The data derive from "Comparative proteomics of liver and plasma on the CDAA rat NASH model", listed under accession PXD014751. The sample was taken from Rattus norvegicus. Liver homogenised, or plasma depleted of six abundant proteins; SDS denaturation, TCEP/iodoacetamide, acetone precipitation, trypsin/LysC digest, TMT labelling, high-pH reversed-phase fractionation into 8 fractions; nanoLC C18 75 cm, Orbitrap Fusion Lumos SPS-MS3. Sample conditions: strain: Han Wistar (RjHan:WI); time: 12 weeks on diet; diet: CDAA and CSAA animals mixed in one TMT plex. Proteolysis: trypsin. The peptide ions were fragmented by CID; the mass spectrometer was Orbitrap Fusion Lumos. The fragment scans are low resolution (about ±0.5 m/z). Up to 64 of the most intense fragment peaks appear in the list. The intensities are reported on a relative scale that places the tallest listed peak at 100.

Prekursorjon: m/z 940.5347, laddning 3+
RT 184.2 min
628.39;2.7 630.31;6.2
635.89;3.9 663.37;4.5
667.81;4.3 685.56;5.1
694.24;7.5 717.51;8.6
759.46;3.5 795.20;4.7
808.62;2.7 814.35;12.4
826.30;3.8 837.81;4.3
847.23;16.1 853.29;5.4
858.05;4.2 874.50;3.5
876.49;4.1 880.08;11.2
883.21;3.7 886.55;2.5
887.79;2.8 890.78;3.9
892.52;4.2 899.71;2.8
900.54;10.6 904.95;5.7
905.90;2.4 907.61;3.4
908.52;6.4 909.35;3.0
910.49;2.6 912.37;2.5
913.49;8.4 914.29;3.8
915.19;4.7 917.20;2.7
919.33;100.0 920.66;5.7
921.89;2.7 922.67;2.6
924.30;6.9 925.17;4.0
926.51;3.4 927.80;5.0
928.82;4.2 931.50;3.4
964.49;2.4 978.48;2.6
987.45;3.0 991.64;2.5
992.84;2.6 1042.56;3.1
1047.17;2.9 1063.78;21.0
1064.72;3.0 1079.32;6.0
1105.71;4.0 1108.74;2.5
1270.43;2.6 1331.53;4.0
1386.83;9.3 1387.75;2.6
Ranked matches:
  (+229.16)-M(+15.99)MAN(+0.98)GILK(+229.16)VPAINVNDSVTK(+229.16) 55%
  (+229.16)-MM(+15.99)AN(+0.98)GILK(+229.16)VPAINVNDSVTK(+229.16) 35%
The site of the modification is ambiguous.
Protein: Adenosylhomocysteinase (Ahcy, P10760)
Annotated peaks (top candidate): y4 at 663.37, b9++ at 717.51, b6-NH3 at 847.23, y6-H2O at 874.50, y6 at 892.52, y13-NH3++ or y13-H2O++ at 913.49, y7 at 991.64, y16++ at 1063.78, y8 at 1105.71, y11 at 1386.83, y11 isotope at 1387.75